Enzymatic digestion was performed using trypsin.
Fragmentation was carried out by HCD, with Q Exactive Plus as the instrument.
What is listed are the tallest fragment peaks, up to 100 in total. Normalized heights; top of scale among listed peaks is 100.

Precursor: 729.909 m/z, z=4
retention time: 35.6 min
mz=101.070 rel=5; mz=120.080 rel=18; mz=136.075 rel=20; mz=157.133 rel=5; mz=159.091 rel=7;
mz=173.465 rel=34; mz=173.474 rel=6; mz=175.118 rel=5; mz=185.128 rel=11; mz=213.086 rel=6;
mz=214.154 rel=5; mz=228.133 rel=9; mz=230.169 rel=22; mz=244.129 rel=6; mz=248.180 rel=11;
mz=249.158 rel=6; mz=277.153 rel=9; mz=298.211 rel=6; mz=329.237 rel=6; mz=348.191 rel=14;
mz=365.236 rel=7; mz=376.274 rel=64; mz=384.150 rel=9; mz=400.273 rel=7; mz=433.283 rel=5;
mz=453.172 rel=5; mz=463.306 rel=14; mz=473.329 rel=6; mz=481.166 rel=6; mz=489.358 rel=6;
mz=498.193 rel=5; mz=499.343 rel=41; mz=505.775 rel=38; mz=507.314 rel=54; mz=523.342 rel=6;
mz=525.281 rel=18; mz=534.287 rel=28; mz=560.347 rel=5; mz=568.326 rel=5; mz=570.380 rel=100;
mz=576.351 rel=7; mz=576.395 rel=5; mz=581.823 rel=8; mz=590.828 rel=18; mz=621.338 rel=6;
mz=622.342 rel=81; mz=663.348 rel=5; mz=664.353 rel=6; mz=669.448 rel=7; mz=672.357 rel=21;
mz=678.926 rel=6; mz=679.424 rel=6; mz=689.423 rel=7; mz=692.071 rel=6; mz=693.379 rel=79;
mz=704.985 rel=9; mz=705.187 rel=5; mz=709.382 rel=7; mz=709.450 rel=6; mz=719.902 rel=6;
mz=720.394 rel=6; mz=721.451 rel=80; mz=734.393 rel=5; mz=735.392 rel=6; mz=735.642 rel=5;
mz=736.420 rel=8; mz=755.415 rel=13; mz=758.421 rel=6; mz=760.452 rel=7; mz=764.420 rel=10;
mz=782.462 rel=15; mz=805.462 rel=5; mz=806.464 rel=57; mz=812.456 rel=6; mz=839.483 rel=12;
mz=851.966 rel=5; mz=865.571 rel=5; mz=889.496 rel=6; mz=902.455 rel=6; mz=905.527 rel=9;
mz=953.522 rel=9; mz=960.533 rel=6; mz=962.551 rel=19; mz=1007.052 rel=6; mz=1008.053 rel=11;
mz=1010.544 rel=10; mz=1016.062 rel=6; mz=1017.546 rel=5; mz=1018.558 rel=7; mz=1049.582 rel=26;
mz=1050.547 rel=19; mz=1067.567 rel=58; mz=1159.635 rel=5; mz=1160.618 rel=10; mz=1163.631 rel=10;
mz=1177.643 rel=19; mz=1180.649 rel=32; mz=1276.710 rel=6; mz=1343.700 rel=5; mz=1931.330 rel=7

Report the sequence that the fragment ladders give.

Since the precursor at m/z 729.909 has charge 4+, its neutral mass is 2915.607 Da.

For the y series, read from the C-terminus and start from water plus a proton (19.018):
y1 376.274: +357.256 = K(+229.16)
y2 507.314: +131.040 = M
y3 622.342: +115.028 = D
y4 693.379: +71.037 = A
y5 806.464: +113.085 = L/I
y6 905.527: +99.063 = V
y7 962.551: +57.024 = G
y8 1049.582: +87.031 = S
y9 1177.643: +128.061 = Q
y10 1276.710: +99.067 = V
From the last y ion up to MH+: 1639.90 = an unread stretch

b ions, from the N-terminus, starting at a proton (1.007):
b1 329.237: +328.230 = V with the terminal +229.16
b2 400.273: +71.036 = A
b3 499.343: +99.070 = V
b4 570.380: +71.037 = A
b6 782.462: +212.082 = a gap that fits D + P (order open)
b7 839.483: +57.021 = G
b8 953.522: +114.039 = N
b9 1010.544: +57.022 = G
b10 1067.567: +57.023 = G
b11 1180.649: +113.082 = L/I
b12 1343.700: +163.051 = Y

The complement of y 1276.710 lies 297.21 from b 1343.700: an unread stretch

That gives (tmt)-VAVA[212.082 Da]GNGGLY[297.21 Da]VQSGVLADMK(tmt); these steps do not settle the rest. L is written for L/I.

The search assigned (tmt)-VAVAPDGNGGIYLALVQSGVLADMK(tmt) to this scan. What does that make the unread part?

PD accounts for the 212.082 gap (calc. 212.080).
LAL accounts for the 297.21 gap (calc. 297.205).
Peptide mass: 2915.620 Da (calculated).

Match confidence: 99%
Identified fragments:
* 570.380 = b4
* 622.342 = y3
* 693.379 = y4
* 376.274 = y1
* 1067.567 = b10
* 806.464 = y5
* 507.314 = y2
* 499.343 = b3
* 1180.649 = b11
* 1049.582 = y8
* 230.169 = intact tag
* 136.075 = immonium Y
* 1177.643 = y9
* 1050.547 = b10-NH3
* 962.551 = y7
* 782.462 = b6
* 348.191 = internal YLA
* 839.483 = b7
* 185.128 = internal LA
* 1160.618 = y9-NH3
* 1010.544 = b9
* 1163.631 = b11-NH3
* 384.150 = internal PDGN
* 228.133 = internal VQ
* 277.153 = internal IY
* 953.522 = b8
* 905.527 = y6
* 400.273 = b2
* 249.158 = internal IY-CO
* 213.086 = internal PD
* 244.129 = internal SGV
* 298.211 = internal LAL
* 1276.710 = y10
* 329.237 = b1
* 157.133 = internal LA-CO
* 1159.635 = y9-H2O
* 1343.700 = b12
* 498.193 = internal PDGNGG
* 101.070 = immonium Q